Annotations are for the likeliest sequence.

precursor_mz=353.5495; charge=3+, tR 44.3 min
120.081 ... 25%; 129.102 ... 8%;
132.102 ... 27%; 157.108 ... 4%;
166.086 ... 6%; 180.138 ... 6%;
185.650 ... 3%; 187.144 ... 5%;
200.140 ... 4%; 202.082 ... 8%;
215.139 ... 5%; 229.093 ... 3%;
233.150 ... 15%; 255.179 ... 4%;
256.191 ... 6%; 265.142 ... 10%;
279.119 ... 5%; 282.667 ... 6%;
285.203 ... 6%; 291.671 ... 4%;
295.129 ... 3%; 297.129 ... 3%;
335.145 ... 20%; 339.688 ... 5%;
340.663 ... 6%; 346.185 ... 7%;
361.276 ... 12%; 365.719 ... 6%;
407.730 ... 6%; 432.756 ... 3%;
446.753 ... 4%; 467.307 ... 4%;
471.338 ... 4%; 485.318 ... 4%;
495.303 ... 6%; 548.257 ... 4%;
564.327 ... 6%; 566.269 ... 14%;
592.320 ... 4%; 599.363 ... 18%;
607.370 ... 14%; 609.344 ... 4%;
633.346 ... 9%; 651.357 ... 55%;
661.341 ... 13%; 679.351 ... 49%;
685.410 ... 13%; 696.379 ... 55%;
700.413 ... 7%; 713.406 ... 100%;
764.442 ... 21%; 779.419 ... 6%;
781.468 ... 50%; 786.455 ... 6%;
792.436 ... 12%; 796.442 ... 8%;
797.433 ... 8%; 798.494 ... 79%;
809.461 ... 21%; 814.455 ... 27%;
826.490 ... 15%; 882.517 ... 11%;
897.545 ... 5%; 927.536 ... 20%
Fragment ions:
m/z 713.406: b6+
m/z 798.494: a7+
m/z 696.379: b6-NH3+
m/z 132.102: y1+
m/z 809.461: b7-NH3+
m/z 927.536: b8+
m/z 599.363: b5+
m/z 233.150: y2+
m/z 826.490: b7+
m/z 685.410: a6+
m/z 285.203: b2+
m/z 215.139: y2-H2O+
m/z 291.671: b5-NH3++
m/z 485.318: b4+
m/z 467.307: b4-H2O+
Sequences that fit: {"RKISNNITL": "99%"}
Mods: none | Elemental formula: C45H83N15O14 | Calculated monoisotopic mass: 1057.6244 Da | Error: +2.1 ppm | Matched intensity: 43% | Cleavages seen: 6 of 8 | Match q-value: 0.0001 | Protein match: Integrator complex subunit 4 (INTS4, Q96HW7) | Species: Homo sapiens | Residues whose order the peaks leave open: R1-K2, I3-S4

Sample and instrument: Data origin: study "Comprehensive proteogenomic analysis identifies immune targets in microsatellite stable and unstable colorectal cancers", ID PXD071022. organism=Homo sapiens. Conditions of this sample: material: primary tumor tissue (colon); clinical group: colorectal adenocarcinoma; extract: HLA class I peptides (W6/32 immunoprecipitation). No protease was added before measurement. For these measurements the instrument was Orbitrap Ascend.